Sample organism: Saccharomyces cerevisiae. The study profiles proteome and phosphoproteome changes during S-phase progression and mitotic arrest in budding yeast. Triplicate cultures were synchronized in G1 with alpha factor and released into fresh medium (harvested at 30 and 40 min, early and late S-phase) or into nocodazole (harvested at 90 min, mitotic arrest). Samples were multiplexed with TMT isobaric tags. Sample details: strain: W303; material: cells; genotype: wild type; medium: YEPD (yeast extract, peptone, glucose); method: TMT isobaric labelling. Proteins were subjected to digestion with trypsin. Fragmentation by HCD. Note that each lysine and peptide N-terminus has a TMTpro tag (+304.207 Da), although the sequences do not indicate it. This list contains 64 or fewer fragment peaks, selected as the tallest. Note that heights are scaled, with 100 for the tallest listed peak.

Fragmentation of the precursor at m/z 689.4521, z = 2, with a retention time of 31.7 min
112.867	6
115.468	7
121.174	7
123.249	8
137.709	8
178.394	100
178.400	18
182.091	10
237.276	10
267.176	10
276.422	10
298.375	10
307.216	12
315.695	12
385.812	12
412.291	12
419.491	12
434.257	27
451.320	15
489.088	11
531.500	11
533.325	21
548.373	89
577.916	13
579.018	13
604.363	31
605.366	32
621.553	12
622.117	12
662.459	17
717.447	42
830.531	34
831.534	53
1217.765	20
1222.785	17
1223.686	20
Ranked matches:
#1 EVAIIPK 98%
Precursor mass error: +0.6 ppm
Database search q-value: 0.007
Source protein: Ribosome assembly protein 4 (RSA4, P25382)
Position in protein: 21-27
Measured neutral mass: 1376.890 Da
Ion assignments: y1 (451.32) | y2 (548.37) | b1 (434.26) | b2 (533.33) | b3 (604.36) | b4 (717.45) | b5 (830.53)